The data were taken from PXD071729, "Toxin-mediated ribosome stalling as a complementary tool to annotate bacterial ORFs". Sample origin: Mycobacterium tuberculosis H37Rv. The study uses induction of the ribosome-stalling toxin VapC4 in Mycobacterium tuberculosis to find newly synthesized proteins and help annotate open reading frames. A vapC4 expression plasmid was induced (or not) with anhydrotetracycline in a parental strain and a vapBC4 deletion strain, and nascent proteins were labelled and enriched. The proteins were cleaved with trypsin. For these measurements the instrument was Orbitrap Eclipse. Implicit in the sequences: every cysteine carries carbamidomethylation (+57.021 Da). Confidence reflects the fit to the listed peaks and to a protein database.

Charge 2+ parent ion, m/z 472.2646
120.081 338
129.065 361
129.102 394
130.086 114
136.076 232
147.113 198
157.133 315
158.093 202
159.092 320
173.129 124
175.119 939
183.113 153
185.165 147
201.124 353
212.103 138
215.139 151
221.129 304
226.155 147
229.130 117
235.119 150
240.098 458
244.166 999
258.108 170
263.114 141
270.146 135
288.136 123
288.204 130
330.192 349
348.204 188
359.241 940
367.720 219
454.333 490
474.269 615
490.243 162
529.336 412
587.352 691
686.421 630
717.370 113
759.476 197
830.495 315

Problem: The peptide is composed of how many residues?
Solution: 8 residues in total.

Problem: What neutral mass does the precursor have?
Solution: 942.515 Da = 2 × (m/z − 1.00728).

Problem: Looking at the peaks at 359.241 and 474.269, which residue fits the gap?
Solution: The two peaks differ by 115.028; this matches aspartate (D), residue mass 115.027.

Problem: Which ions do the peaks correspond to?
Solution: 175.119 [y(1)], 288.204 [y(2)], 359.241 [y(3)], 474.269 [y(4)], 587.352 [y(5)], 686.421 [y(6)], 258.108 [b(2)], 158.093 [y(1)-NH3], 240.098 [b(2)-H2O]

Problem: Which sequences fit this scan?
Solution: EQVLDALR, very strong, 99%

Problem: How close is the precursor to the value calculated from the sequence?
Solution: The error is +1.3 ppm relative to the theoretical m/z of 472.2640.

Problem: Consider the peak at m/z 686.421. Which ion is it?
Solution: The identity of the m/z 686.421 peak is y(6): the last 6 residues (VLDALR), charge 1+.

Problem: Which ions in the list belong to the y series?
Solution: y1, y2, y3, y4, y5 and y6.